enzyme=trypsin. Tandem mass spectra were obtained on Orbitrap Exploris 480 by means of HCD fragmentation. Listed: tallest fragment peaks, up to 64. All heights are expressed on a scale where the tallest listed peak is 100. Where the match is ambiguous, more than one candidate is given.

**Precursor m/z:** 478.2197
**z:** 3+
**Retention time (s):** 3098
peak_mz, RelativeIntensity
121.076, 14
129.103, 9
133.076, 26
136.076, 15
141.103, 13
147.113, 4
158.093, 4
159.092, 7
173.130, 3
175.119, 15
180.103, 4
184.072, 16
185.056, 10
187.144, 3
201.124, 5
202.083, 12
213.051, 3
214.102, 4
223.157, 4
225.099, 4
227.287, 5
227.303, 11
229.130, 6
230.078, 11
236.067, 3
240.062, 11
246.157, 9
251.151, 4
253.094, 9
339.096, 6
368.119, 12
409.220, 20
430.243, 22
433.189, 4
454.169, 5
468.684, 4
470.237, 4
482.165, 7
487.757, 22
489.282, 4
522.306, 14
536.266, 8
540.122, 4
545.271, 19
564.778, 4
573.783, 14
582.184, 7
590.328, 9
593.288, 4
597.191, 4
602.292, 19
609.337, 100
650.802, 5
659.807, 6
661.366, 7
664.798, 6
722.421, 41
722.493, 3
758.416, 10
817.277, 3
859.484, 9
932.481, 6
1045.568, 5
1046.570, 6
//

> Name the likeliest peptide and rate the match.
NDGGN(deam)DHISLYAR
Confidence: 99%

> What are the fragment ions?
136.076 imm(Y)
158.093 y1-NH3
173.130 IS-CO internal
175.119 y1
201.124 IS internal
202.083 a2
213.051 b2-NH3
223.157 HI-CO internal
225.099 DH-CO internal
229.130 y2-NH3
230.078 b2
246.157 y2
251.151 HI internal
253.094 DH internal
368.119 N(deam)DH internal
409.220 y3
430.243 y7++
487.757 y8++
522.306 y4
536.266 y9-H2O++
545.271 y9++
564.778 y10-H2O++
573.783 y10++
593.288 y11-H2O++
602.292 y11++
609.337 y5
650.802 y12-H2O++
659.807 y12++
722.421 y6
859.484 y7

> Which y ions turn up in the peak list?
y1, y2, y3, y4, y5, y6, y7, y8, y9, y10, y11 and y12.

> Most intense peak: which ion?
The peak at m/z 609.337 belongs to y5, i.e. the last 5 residues (SLYAR), charge 1+.

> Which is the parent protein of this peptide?
TRAF-like family protein (At5g26280, A0A1P8BA53), residues 121 to 133; number of other genes with the same peptide: 3.